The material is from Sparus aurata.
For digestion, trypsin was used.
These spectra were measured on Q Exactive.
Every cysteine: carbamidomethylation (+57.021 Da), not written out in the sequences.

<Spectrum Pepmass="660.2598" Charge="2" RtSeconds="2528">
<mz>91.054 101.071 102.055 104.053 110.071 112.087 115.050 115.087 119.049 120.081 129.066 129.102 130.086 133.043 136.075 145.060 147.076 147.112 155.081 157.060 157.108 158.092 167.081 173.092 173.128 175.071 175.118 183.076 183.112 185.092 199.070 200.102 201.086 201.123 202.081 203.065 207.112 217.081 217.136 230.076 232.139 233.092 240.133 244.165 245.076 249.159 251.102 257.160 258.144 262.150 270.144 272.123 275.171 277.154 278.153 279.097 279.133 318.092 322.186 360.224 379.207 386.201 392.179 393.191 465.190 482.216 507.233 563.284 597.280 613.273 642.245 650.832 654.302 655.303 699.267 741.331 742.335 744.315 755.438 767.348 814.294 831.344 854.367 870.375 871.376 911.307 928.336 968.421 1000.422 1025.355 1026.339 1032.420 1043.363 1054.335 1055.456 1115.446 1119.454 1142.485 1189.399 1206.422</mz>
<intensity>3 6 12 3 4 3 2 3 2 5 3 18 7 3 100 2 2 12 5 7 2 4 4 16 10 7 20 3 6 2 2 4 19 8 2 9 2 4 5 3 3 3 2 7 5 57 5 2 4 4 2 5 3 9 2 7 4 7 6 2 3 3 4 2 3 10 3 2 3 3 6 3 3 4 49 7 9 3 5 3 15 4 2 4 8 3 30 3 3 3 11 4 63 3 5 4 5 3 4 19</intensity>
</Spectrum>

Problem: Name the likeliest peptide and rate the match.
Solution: IYDNDGCCFR
How sure: 99%

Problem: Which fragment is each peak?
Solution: {"112.087": "imm. R-NH3", "120.081": "imm. F", "133.043": "imm. C(cam)", "136.075": "imm. Y", "157.108": "y1-H2O", "158.092": "y1-NH3", "175.118": "y1", "202.081": "int DN-CO", "230.076": "int DN", "249.159": "a2", "251.102": "int YD-CO", "277.154": "b2", "279.097": "int YD", "322.186": "y2", "392.179": "b3", "465.190": "y3-NH3", "482.216": "y3", "642.245": "y4", "699.267": "y5", "814.294": "y6", "911.307": "y7-NH3", "928.336": "y7", "1025.355": "y8-H2O", "1026.339": "y8-NH3", "1043.363": "y8", "1189.399": "y9-NH3", "1206.422": "y9"}
Further peaks fit a co-eluting peptide: SDDEESFNMSR, 2+, precursor 658.75. Ions: b2 203.065, y2 262.150, b3 318.092, y3 393.191, y4 507.233, y5 654.302, y6 741.331, y7 870.375